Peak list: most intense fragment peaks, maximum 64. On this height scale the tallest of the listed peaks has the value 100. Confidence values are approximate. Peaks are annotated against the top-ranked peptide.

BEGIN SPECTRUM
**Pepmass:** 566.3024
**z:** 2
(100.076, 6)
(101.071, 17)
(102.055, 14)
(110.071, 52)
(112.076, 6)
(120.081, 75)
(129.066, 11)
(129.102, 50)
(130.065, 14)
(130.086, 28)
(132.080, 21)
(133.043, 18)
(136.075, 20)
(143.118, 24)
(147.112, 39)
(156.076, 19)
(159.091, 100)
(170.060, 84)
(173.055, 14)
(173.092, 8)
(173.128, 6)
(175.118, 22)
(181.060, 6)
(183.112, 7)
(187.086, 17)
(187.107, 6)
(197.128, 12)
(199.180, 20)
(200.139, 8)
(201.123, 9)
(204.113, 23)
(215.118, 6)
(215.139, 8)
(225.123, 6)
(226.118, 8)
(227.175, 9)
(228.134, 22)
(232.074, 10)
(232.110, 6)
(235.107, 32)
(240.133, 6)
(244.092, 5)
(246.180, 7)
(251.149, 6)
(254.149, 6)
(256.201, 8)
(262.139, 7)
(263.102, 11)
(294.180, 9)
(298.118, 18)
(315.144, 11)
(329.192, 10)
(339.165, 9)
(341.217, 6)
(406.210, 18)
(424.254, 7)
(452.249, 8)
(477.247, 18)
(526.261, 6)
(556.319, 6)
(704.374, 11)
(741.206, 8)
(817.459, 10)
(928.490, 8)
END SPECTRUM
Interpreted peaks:
147.112,y1 +K
246.180,y2 +V
406.210,y3 +C(+57.02)
477.247,y4 +A
704.374,y6 +NI
817.459,y7 +I
315.144,b2 +WQ
129.102,y1-H2O
130.086,y1-NH3
928.490,y8-NH3
298.118,b2-NH3
341.217,INI internal
101.071,imm(Q)
133.043,imm(C(cam))
159.091,imm(W)
Proposed peptide: WQINIAC(+57.02)VK
How sure: 0.99
Modified residues: carbamidomethylation on C7; Mass error: -0.4 ppm; Share of listed intensity explained: 33%; Source protein: C4b-binding protein alpha chain (C4bpa, Q63514); Protein positions: 66-74; Taxon: Rattus norvegicus; Observed mass: 1130.590 Da; Residues whose order the peaks leave open: W1-Q2, N4-I5

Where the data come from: Source organism: Rattus norvegicus. Sample details: method: nanoLC-MS/MS, data-dependent acquisition, label-free. The enzyme used for digestion was trypsin.